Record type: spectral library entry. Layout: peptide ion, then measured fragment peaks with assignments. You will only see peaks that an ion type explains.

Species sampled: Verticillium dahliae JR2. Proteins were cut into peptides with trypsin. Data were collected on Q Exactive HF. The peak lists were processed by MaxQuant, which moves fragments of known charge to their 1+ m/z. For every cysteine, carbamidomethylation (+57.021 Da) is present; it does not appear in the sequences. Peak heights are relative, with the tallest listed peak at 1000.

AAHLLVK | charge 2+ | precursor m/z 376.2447
680.446,323 (y6)
609.408,1000 (y5)
605.382,70 (b6)
506.308,396 (b5)
478.310,73 (a5)
472.349,283 (y4)
463.305,175 (internal HLLV)
435.272,74 (internal AHLL)
393.225,528 (b4)
364.233,295 (internal HLL)
359.264,170 (y3)
322.189,93 (internal AHL)
280.141,480 (b3)
262.130,97 (b3-H2O)
251.151,288 (internal HL)
246.181,249 (y2)
228.172,24 (y2-H2O)
227.176,122 (internal LL)
223.156,82 (internal HL-CO)
209.104,153 (internal AH)
199.181,35 (internal LL-CO)
147.113,903 (y1)
143.082,192 (b2)
130.086,713 (y1-NH3)
129.103,756 (y1-H2O)
115.087,418 (a2)
110.072,580 (immonium H)
86.097,317 (immonium L/I)
84.081,574 (immonium K-NH3)
72.081,412 (immonium V)
Confidence: very high